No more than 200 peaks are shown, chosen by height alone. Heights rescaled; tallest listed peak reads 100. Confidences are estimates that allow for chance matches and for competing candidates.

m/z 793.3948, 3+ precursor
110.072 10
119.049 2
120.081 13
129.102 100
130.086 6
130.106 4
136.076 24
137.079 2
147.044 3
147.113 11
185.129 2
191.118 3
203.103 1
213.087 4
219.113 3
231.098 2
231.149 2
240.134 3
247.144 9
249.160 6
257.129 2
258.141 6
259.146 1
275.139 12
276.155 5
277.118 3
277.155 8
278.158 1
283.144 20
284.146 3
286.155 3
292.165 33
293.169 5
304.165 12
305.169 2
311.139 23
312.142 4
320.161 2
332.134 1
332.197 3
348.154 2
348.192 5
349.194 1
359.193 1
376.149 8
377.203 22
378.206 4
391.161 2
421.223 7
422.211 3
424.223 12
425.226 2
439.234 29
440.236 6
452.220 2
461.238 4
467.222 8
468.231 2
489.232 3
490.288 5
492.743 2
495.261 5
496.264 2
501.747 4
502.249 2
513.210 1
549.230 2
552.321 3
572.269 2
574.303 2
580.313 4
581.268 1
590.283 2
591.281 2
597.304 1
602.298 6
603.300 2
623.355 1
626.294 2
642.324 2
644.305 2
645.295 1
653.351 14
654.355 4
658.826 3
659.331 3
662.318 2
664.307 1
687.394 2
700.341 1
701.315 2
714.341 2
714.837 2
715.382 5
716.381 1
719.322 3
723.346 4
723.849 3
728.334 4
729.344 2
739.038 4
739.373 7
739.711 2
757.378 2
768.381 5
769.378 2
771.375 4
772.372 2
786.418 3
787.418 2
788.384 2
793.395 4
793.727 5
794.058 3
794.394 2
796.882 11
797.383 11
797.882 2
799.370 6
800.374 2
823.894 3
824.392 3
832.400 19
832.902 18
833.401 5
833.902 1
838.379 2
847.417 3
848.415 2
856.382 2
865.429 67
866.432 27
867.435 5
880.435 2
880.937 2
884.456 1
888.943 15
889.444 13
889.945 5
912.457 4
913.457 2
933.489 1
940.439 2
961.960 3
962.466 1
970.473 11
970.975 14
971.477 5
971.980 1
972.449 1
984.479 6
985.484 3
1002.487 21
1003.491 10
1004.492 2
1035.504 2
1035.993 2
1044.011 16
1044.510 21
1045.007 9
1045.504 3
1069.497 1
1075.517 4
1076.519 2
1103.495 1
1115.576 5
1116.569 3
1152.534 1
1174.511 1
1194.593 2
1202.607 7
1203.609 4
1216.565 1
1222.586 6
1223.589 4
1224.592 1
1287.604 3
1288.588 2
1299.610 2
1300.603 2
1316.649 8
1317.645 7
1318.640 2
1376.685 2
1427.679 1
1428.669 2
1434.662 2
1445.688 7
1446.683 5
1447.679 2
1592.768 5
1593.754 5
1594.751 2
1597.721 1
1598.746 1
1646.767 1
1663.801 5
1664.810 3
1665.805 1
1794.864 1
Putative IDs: {"YKFYLAFENSLHPDYITEK": 0.99}
Mods: none | Formula: C114H160N24O32 | Error: -0.2 ppm | Explained intensity: 86% | Bond coverage: 18 of 18
Fragment matches:
m/z 110.07: Imm-H
m/z 120.08: Imm-F
m/z 129.10: y1-H2O
m/z 130.09: y1-NH3
m/z 130.11: y1-H2O isotope
m/z 136.08: Imm-Y
m/z 137.08: Imm-Y isotope
m/z 147.11: y1
m/z 185.13: internal LA
m/z 191.12: internal AF-CO
m/z 203.10: internal TE-CO
m/z 213.09: internal PD
m/z 219.11: internal AF
m/z 231.10: internal TE
m/z 249.16: internal YL-CO
m/z 258.14: y2-H2O
m/z 259.15: y2-H2O isotope
m/z 275.14: b2-NH3
m/z 276.16: y2
m/z 277.12: internal FE
m/z 277.16: internal YL
m/z 278.16: internal YL isotope
m/z 283.14: internal FY-CO
m/z 284.15: internal FY-CO isotope
m/z 292.17: b2
m/z 293.17: b2 isotope
m/z 311.14: internal FY
m/z 312.14: internal FY isotope
m/z 332.20: internal LAF
m/z 348.15: internal AFE
m/z 348.19: internal YLA
m/z 349.19: internal YLA isotope
m/z 359.19: y3-H2O
m/z 376.15: internal PDY
m/z 377.20: y3
m/z 378.21: y3 isotope
m/z 391.16: internal FEN
m/z 421.22: b3-H2O
m/z 422.21: b3-NH3
m/z 424.22: internal FYL
m/z 425.23: internal FYL isotope
m/z 439.23: b3
m/z 440.24: b3 isotope
m/z 461.24: internal LAFE
m/z 489.23: internal PDYI
m/z 490.29: y4
m/z 492.74: y8-H2O²⁺
m/z 495.26: internal FYLA
m/z 496.26: internal FYLA isotope
m/z 501.75: y8²⁺
m/z 502.25: y8²⁺ isotope
m/z 513.21: internal HPDY
m/z 552.32: internal KFYL
m/z 574.30: a4
m/z 590.28: internal PDYIT
m/z 602.30: b4
m/z 603.30: b4 isotope
m/z 653.35: y5
m/z 654.36: y5 isotope
m/z 658.83: y11²⁺
m/z 659.33: y11²⁺ isotope
m/z 714.34: y12-H2O²⁺
m/z 714.84: y12-NH3²⁺
m/z 715.38: b5
m/z 716.38: b5 isotope
m/z 719.32: internal PDYITE
m/z 723.35: y12²⁺
m/z 723.85: y12²⁺ isotope
m/z 739.04: y18³⁺
m/z 739.37: y18³⁺ isotope
m/z 739.71: y18³⁺ 2nd isotope
m/z 757.38: b12²⁺
m/z 768.38: y6
m/z 769.38: y6 isotope
m/z 786.42: b6
m/z 787.42: b6 isotope
m/z 793.40: p³⁺
m/z 793.73: p³⁺ isotope
m/z 794.06: p³⁺ 2nd isotope
m/z 794.39: p³⁺ 3rd isotope
m/z 796.88: y13²⁺
m/z 797.38: y13²⁺ isotope
m/z 797.88: y13²⁺ 2nd isotope
m/z 823.89: y14-NH3²⁺
m/z 824.39: y14-NH3²⁺ isotope
m/z 832.40: y14²⁺
m/z 832.90: y14²⁺ isotope
m/z 833.40: y14²⁺ 2nd isotope
m/z 833.90: y14²⁺ 3rd isotope
m/z 847.42: y7-H2O
m/z 848.42: y7-H2O isotope
m/z 865.43: y7
m/z 866.43: y7 isotope
m/z 867.44: y7 2nd isotope
m/z 880.44: y15-NH3²⁺
m/z 880.94: y15-NH3²⁺ isotope
m/z 888.94: y15²⁺
m/z 889.44: y15²⁺ isotope
m/z 889.95: y15²⁺ 2nd isotope
m/z 933.49: b7
m/z 961.96: y16-NH3²⁺
m/z 962.47: y16-NH3²⁺ isotope
m/z 970.47: y16²⁺
m/z 970.98: y16²⁺ isotope
m/z 971.48: y16²⁺ 2nd isotope
m/z 971.98: y16²⁺ 3rd isotope
m/z 984.48: y8-H2O
m/z 985.48: y8-H2O isotope
m/z 1002.49: y8
m/z 1003.49: y8 isotope
m/z 1004.49: y8 2nd isotope
m/z 1035.50: y17-NH3²⁺
m/z 1044.01: y17²⁺
m/z 1044.51: y17²⁺ isotope
m/z 1045.01: y17²⁺ 2nd isotope
m/z 1045.50: y17²⁺ 3rd isotope
m/z 1115.58: y9
m/z 1202.61: y10
m/z 1203.61: y10 isotope
m/z 1299.61: y11-NH3
m/z 1300.60: y11-NH3 isotope
m/z 1316.65: y11
m/z 1317.65: y11 isotope
m/z 1318.64: y11 2nd isotope
m/z 1376.69: b11
m/z 1427.68: y12-H2O
m/z 1428.67: y12-NH3
m/z 1445.69: y12
m/z 1446.68: y12 isotope
m/z 1447.68: y12 2nd isotope
m/z 1592.77: y13
m/z 1646.77: y14-NH3
m/z 1663.80: y14
m/z 1664.81: y14 isotope
m/z 1665.81: y14 2nd isotope

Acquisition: Organism of origin: Homo sapiens. The protease used was trypsin. Note that fragmentation was by HCD.